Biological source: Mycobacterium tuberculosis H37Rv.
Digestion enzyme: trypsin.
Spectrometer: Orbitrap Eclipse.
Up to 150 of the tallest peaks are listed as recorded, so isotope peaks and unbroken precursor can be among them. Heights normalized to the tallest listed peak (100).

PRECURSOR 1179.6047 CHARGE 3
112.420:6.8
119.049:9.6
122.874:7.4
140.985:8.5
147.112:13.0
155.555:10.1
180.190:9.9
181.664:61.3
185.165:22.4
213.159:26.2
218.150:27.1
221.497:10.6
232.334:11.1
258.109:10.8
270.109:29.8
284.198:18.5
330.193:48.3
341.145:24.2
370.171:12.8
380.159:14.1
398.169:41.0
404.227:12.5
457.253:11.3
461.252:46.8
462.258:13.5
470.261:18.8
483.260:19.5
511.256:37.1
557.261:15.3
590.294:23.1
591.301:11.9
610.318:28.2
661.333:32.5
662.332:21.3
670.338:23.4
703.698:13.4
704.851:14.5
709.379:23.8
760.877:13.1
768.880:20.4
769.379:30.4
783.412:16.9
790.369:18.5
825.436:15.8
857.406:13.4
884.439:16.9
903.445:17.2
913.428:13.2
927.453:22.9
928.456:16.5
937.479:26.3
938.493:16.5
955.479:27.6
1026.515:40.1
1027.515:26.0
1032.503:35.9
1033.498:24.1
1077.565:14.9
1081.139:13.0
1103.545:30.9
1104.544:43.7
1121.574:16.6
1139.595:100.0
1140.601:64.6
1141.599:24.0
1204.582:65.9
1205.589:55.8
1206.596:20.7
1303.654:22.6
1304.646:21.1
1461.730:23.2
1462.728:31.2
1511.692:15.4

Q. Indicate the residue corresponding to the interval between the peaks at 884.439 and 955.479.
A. The match is alanine (A): gap 71.040, residue mass 71.037.

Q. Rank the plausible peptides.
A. {"LVAADPESTAALPDGAGLVVLDGTVTAELEAEGWAK": "almost certain"}

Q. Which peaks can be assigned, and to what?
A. 1139.595 b12, 1204.582 y11, 1140.601 b12+i, 1205.589 y11+i, 461.252 y4, 398.169 int(PDGAG), 1026.515 b11, 1032.503 y9, 661.333 y6, 1462.728 y14+i, 1103.545 y10, 270.109 int(PDG), 955.479 b10, 218.150 y2, 937.479 b10-H2O, 213.159 b2, 1027.515 b11+i, 341.145 int(PDGA), 1033.498 y9+i, 1141.599 b12+2i, 1461.730 y14, 590.294 y5, 1303.654 y12, 185.165 a2, 662.332 y6+i, 1304.646 y12+i, 1206.596 y11+2i, 470.261 b5, 284.198 b3, 790.369 y7, 903.445 y8, 884.439 b9, 1121.574 b12-H2O, 557.261 int(PESTAA), 462.258 y4+i, 147.112 y1, 404.227 y3, 591.301 y5+i, 258.109 int(AAD)

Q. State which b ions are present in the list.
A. b2, b3, b5, b9, b10, b11 and b12.

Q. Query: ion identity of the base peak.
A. Ion b12 is the peak at m/z 1139.595: the first 12 residues (LVAADPESTAAL), charge 1+.

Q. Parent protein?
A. Isoleucine--tRNA ligase (ileS, P9WFV3), residues 933 to 968.

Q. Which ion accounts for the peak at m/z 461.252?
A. m/z 461.252 is labelled y4, which refers to the last 4 residues (GWAK), charge 1+.